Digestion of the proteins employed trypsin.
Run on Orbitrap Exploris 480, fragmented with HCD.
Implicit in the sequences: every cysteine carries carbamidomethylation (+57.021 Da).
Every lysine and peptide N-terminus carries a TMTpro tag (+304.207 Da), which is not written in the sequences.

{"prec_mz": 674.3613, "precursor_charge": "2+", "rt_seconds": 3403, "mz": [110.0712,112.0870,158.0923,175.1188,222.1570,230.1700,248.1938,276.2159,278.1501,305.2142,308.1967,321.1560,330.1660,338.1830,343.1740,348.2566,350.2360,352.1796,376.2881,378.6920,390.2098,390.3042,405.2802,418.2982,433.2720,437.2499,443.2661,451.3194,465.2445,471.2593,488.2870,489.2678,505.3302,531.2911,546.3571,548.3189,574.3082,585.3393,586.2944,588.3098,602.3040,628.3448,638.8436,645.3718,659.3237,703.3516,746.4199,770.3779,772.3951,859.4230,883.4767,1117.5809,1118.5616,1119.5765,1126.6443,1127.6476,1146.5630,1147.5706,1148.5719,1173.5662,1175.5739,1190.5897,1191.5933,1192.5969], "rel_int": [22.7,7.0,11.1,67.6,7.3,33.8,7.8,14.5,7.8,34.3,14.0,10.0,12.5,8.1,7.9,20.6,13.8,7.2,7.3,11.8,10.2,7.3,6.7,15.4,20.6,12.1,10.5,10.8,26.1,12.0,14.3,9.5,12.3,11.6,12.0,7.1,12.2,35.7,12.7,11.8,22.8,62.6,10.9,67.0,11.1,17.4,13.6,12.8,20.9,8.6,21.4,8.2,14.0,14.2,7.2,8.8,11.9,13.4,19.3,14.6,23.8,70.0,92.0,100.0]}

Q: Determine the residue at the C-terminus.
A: R = arginine.

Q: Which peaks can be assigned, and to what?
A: y1 (175.1188), y2 (338.1830), y4 (548.3189), y5 (645.3718), y6 (746.4199), y7 (883.4767), b1 (465.2445), b2 (602.3040), b3 (703.3516), y1-NH3 (158.0923), y2-NH3 (321.1560), y4-NH3 (531.2911), y5-NH3 (628.3448), a1 (437.2499), a2 (574.3082), internal PPL (308.1967), internal PPLY (471.2593), imm(H) (110.0712), imm(R-NH3) (112.0870), intact tag (305.2142)

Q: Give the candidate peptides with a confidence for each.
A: CHTPPLYR
Certainty: 0.99

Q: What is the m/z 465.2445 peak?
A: The peak at m/z 465.2445 belongs to b1, i.e. the first residue (C), charge 1+.